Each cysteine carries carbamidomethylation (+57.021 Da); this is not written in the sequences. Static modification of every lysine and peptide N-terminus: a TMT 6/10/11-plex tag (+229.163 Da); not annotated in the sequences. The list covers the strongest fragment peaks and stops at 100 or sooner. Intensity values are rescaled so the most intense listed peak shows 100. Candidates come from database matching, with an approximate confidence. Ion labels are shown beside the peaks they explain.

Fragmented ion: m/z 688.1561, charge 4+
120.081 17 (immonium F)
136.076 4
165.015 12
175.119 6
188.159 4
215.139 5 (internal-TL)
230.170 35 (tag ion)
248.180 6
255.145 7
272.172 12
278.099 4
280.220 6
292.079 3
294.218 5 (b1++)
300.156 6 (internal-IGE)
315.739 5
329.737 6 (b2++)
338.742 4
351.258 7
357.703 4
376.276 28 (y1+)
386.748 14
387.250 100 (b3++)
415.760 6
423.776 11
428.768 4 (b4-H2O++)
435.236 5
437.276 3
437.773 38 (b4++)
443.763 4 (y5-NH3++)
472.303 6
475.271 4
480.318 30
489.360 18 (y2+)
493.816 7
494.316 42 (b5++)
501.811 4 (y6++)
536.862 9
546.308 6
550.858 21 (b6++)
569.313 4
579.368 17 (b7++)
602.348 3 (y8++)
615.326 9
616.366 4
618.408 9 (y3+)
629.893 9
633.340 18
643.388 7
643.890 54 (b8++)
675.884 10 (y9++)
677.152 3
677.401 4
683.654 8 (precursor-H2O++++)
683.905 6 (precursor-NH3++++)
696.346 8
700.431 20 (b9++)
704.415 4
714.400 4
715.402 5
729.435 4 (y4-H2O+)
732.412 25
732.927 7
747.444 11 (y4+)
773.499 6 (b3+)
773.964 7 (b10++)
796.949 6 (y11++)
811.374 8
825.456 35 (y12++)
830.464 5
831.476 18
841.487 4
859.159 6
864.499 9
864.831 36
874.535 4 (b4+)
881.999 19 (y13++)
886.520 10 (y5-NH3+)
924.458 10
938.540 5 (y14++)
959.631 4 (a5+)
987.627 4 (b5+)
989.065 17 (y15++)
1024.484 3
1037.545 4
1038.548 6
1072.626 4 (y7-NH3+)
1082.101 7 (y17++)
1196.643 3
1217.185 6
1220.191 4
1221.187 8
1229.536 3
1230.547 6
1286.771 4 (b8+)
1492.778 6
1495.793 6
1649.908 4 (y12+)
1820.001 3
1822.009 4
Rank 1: KADTLIGEIFNSVREELK
Confidence: 99%
Calculated monoisotopic mass: 2748.5994 Da | Explained intensity: 57% | Cleavages seen: 15 of 17 | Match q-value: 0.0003 | Source protein: Very large A-kinase anchor protein (CRYBG3, Q68DQ2) | Location: 1199-1216 | Organism: Homo sapiens | Measured neutral mass: 2748.595 Da | Order taken from the database: N11-S12, V13-R14

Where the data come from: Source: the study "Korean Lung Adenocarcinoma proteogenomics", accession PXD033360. The sample analysed here came from Homo sapiens. Recorded for this sample: material: lung tissue; clinical group: never-smoker lung adenocarcinoma without EGFR or ALK alteration; extract: tryptic peptides, high-pH reversed-phase fraction, global proteome; fraction: 18. The protease here was trypsin. The spectra come from Q Exactive, and fragmentation was by HCD.